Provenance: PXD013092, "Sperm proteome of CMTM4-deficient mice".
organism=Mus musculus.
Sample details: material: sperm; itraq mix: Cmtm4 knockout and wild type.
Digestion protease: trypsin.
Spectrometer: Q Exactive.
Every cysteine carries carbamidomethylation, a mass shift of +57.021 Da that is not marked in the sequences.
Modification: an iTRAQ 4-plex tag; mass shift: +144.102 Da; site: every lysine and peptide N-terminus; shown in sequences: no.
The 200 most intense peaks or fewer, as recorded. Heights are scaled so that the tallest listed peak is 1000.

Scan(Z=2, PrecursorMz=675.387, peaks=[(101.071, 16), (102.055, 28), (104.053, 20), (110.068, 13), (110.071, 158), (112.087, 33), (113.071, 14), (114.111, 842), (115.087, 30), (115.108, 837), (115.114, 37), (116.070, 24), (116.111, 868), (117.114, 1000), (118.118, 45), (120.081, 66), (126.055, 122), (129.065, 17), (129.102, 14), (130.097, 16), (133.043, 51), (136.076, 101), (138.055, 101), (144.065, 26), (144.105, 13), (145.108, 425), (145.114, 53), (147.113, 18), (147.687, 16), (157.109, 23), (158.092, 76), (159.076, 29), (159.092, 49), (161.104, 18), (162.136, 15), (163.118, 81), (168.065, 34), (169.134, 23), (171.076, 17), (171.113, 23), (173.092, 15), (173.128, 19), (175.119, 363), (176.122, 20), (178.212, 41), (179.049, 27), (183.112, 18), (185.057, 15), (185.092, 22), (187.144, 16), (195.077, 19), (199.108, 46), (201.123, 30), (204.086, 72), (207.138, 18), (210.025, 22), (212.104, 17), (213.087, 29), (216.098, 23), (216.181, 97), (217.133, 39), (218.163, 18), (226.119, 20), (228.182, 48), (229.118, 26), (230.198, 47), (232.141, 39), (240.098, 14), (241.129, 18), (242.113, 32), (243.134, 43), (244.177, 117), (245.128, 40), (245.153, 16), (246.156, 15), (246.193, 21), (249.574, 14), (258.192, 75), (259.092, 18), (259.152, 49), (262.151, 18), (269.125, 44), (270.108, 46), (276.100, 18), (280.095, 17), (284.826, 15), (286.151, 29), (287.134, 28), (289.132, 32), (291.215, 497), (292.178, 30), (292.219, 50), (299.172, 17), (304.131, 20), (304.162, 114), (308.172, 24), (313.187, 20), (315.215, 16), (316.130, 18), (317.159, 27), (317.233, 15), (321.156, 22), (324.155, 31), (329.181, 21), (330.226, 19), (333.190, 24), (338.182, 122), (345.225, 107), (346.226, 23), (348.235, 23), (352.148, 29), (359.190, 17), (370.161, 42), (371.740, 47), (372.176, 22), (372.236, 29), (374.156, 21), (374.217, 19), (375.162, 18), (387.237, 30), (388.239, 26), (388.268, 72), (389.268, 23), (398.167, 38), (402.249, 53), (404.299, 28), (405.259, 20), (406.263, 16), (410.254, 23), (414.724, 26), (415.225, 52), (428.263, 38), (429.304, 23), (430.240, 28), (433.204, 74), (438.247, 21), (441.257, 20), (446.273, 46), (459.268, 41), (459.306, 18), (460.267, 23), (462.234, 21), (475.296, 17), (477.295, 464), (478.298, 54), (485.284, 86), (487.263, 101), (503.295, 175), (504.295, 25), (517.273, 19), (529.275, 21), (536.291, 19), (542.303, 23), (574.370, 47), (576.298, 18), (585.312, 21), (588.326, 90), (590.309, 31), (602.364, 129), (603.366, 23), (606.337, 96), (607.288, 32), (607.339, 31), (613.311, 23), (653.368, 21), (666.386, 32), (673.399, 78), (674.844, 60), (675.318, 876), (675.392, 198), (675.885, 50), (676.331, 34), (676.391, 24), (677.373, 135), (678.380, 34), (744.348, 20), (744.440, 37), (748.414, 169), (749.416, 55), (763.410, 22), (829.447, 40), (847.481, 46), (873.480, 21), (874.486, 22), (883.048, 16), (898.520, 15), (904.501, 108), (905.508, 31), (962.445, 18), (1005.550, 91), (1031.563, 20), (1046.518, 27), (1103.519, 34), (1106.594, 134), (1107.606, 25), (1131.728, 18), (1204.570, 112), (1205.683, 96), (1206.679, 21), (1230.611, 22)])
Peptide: VTTGVAAEWK - 99%
Theoretical neutral mass: 1348.7594 Da
Explained intensity: 55%
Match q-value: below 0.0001
Taxon: Mus musculus
Residues whose order the peaks leave open: none
Identified fragments:
102.055 Imm-E
114.111 reporter ion
115.108 reporter ion
115.114 reporter ion
116.111 reporter ion
117.114 reporter ion
118.118 reporter ion iso1
145.108 whole tag
159.092 Imm-W
216.181 a1+
244.177 b1+
291.215 y1+
292.219 y1+ iso1
299.172 internal-GVAA
317.233 a2+
329.181 internal-TGVA
345.225 b2+
346.226 b2+ iso1
359.190 internal-TTGV
428.263 b3-H2O+
446.273 b3+
477.295 y2+
478.298 y2+ iso1
485.284 b4-H2O+
503.295 b4+
504.295 b4+ iso1
574.370 a5+
588.326 y3-H2O+
602.364 b5+
603.366 b5+ iso1
606.337 y3+
607.339 y3+ iso1
666.386 precursor-H2O++
673.399 b6+
675.392 precursor++
677.373 y4+
678.380 y4+ iso1
744.440 b7+
748.414 y5+
749.416 y5+ iso1
847.481 y6+
873.480 b8+
874.486 b8+ iso1
904.501 y7+
905.508 y7+ iso1
1005.550 y8+
1106.594 y9+
1107.606 y9+ iso1